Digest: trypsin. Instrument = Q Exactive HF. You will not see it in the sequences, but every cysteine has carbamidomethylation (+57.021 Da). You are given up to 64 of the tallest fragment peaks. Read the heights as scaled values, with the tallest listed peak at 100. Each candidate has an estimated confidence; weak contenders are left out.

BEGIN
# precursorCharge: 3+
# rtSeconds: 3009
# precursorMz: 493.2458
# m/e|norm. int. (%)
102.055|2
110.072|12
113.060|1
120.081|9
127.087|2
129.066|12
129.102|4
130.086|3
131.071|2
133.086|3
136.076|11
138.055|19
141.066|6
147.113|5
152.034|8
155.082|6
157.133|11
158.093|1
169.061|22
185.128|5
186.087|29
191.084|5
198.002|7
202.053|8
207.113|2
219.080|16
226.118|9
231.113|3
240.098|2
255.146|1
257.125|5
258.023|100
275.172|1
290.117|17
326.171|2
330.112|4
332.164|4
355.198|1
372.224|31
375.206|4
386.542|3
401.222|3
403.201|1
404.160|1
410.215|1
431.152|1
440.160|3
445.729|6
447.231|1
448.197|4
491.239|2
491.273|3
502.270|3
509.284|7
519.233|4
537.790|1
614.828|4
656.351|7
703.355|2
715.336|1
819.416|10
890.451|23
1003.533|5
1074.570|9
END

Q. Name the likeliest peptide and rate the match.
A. GQAM(ox)AIAYFHPQK (confidence 99%)

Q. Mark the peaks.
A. y1 +K = 147.113, y2 +Q = 275.172, y3 +P = 372.224, y4 +H = 509.284, y4²⁺ = 255.146, y5 +F = 656.351, y6 +Y = 819.416, y6²⁺ = 410.215, y7 +A = 890.451, y7²⁺ = 445.729, y8 +I = 1003.533, y8²⁺ = 502.270, y9 +A = 1074.570, y9²⁺ = 537.790, b2 +GQ = 186.087, b3 +A = 257.125, b4 +M(ox) = 404.160, y1-H2O = 129.102, y1-NH3 = 130.086, y3-NH3 = 355.198, y4-H2O = 491.273, b2-NH3 = 169.061, b3-NH3 = 240.098, a2 = 158.093, int. AI-CO = 157.133, int. AI = 185.128, int. AM(ox)-CO = 191.084, int. AM(ox) = 219.080, int. PQ = 226.118, int. AM(ox)A = 290.117, int. M(ox)AI = 332.164, int. AM(ox)AI = 403.201, int. YFH = 448.197, int. AYFH = 519.233, imm. H = 110.072, imm. F = 120.081, imm. Y = 136.076

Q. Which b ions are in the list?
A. b2, b3 and b4.

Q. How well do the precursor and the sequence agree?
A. The error is -1.9 ppm relative to the theoretical m/z of 493.2467.

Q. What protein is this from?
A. tRNA (uracil-5-)-methyltransferase homolog A (Trmt2a, Q8BNV1), residues 314 to 326.

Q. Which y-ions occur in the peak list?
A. y1, y2, y3, y4, y5, y6, y7, y8 and y9.